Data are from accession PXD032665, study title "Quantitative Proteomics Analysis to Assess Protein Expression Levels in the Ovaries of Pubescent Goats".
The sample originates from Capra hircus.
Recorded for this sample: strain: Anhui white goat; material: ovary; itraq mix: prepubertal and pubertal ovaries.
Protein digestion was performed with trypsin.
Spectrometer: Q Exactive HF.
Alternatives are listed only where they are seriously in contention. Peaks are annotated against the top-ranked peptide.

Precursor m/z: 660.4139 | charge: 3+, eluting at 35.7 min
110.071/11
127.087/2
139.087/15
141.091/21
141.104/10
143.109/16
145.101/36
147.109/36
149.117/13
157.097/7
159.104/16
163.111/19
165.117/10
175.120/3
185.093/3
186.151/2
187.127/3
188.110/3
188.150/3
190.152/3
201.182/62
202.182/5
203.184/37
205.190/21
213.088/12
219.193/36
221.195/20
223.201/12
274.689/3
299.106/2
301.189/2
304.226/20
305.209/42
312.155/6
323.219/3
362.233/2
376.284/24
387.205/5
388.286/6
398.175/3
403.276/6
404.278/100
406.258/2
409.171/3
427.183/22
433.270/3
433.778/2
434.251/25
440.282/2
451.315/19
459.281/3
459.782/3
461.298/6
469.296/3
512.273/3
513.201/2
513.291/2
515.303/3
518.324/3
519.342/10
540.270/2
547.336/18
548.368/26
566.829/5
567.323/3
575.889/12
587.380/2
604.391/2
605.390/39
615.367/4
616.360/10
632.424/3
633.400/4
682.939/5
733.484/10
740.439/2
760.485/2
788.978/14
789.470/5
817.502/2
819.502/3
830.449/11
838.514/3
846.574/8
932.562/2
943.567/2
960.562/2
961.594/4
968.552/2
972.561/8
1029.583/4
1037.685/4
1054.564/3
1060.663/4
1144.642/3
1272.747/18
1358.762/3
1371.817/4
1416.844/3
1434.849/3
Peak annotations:
y1	451.315
y2	548.368
y2++	274.689
y3	605.390
y4	1037.685
y4++	519.342
y5++	575.889
b1	404.278
b3	616.360
y3-H2O	587.380
a1	376.284
internal-PDV	312.155
whole tag	305.209
Rank 1: [+304.2054]-VPDVNIK[+304.2054]GPK[+304.2054] (0.99)
Formula: C69[13C]21H155N22[15N]3O23 | Theoretical neutral mass: 1978.2343 Da | Precursor mass error: -7.3 ppm | Explained intensity: 28% | Taxon: Capra hircus | Precursor neutral mass: 1978.220 Da | Order taken from the database: P2-D3, V4-N5